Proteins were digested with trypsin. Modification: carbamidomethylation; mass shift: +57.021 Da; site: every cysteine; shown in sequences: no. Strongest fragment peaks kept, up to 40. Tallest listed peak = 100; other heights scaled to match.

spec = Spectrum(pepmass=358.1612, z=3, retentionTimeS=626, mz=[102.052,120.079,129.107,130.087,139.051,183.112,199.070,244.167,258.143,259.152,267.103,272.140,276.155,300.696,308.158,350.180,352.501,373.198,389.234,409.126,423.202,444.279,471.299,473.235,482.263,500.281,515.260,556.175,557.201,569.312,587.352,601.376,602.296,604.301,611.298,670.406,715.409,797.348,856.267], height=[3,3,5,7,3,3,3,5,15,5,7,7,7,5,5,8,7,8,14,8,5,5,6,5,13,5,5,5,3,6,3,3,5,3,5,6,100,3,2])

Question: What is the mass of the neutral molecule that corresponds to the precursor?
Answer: First m/z − 1.00728, then × 3: 1071.462 Da.

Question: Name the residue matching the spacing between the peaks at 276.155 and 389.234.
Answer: Observed difference: 113.079. Matching residue: leucine or isoleucine (L/I). Residue mass: 113.084.

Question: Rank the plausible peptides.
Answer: EHCEQLEK
Assignment confidence: secure, 99%
Runners-up: none close

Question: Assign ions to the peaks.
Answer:
y2	276.155
y3	389.234
y4^2	259.152
b2	267.103
b4	556.175
b6	797.348
y1-NH3	130.087
y2-H2O	258.143
y4-NH3	500.281
b3-H2O	409.126
a1	102.052